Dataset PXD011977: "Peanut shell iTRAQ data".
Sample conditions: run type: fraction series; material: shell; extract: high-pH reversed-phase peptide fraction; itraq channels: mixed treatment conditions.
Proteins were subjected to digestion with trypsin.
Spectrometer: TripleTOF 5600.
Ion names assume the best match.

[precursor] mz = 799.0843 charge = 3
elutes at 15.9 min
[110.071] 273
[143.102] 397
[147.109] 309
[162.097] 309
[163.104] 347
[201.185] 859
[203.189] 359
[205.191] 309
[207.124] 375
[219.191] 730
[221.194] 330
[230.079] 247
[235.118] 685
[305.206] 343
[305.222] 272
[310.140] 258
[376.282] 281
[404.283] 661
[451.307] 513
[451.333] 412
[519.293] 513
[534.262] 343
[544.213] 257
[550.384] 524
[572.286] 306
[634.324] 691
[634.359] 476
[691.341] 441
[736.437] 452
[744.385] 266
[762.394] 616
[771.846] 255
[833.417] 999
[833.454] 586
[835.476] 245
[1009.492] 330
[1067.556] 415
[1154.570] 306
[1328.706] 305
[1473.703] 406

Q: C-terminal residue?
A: Lysine, written K.

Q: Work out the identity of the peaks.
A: {"550.38": "y2 +VK(itraq8)", "736.44": "y4 +AD", "519.29": "y7^2+ +DSV", "1328.71": "y10 +SGF", "404.28": "b1 +(itraq8)-V", "634.32": "b3 +DN(deam)", "762.39": "b5 +GA", "833.42": "b6 +A", "1067.56": "b8 +PH", "1154.57": "b9 +S", "1473.70": "b12 +GFD", "744.39": "b5-18", "771.85": "b13-18^2+", "376.28": "a1", "207.12": "internal PH-28", "235.12": "internal PH", "110.07": "imm. H"}

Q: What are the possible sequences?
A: (itraq8)-VDN(deam)GAAPHSGFDSVADVK(itraq8)
Confidence in the match: 0.98

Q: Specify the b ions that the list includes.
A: b1, b3, b5, b6, b8, b9 and b12.

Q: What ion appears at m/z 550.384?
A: Ion y2 is the peak at m/z 550.384: the last 2 residues (VK), charge 1+.